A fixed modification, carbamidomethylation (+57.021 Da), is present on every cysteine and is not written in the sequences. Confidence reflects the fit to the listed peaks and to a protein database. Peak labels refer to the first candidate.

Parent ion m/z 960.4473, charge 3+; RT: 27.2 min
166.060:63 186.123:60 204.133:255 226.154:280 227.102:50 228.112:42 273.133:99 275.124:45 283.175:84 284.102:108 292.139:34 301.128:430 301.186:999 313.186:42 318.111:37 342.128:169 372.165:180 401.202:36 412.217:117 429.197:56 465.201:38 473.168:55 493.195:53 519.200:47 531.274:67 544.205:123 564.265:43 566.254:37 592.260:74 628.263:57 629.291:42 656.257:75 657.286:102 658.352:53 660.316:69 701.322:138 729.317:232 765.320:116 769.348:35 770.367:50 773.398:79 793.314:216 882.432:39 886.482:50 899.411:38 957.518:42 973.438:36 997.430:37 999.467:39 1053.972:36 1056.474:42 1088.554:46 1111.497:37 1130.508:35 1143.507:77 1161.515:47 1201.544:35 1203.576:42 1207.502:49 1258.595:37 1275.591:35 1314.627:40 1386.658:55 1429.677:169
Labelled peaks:
y2: 204.13
y3: 301.19
y5: 531.27
y6: 660.32
y7: 773.40
y8: 886.48
y9: 957.52
y10: 1088.55
y11: 1203.58
y13: 1429.68
b2: 301.13
b3: 372.17
b4: 519.20
b5: 656.26
b6: 793.31
b17²⁺: 997.43
b18²⁺: 1053.97
y2-H2O: 186.12
y3-H2O: 283.18
y4-H2O: 412.22
y12-H2O: 1314.63
b5-CH4SO: 592.26
b6-CH4SO: 729.32
b8-CH4SO: 973.44
b10-CH4SO: 1161.52
b10-H2O: 1207.50
b12-CH4SO: 1386.66
a2: 273.13
a5: 628.26
a6: 765.32
int PK: 226.15
int PE: 227.10
int HH: 275.12
int SPK: 313.19
int DMA: 318.11
int PED: 342.13
int PEDM: 473.17
int HAM[+15.9949]H: 493.20
int PEDMA: 544.21
int PEDMAL: 657.29
int PFTSPK: 658.35
First choice: YHAM[+15.9949]HHPFTSPKPEDMALLETEPGK
Chance of being right: 0.99
Runners-up: none
Chemical formula: C128H191N33O39S2 | Monoisotopic mass: 2878.3418 Da | Precursor error: -7.6 ppm | Intensity explained: 81% | Backbone bonds with an ion: 15 of 24 | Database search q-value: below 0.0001 | Taxon: Flavobacterium johnsoniae | Observed mass: 2878.320 Da | Order taken from the database: Y1-H2, P7-K12, P13-E14, T21-E22, G24-K25

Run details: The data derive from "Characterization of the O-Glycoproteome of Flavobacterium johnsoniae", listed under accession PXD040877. The sample was taken from Flavobacterium johnsoniae UW101. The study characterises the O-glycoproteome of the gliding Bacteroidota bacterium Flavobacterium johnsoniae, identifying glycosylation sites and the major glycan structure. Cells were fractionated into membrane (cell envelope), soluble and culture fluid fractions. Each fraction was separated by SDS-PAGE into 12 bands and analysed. Experimental condition: strain: UW101; material: soluble fraction; extract: SDS-PAGE gel bands, trypsin digest. Digestion protease: trypsin. Spectrometer: Orbitrap Fusion Lumos.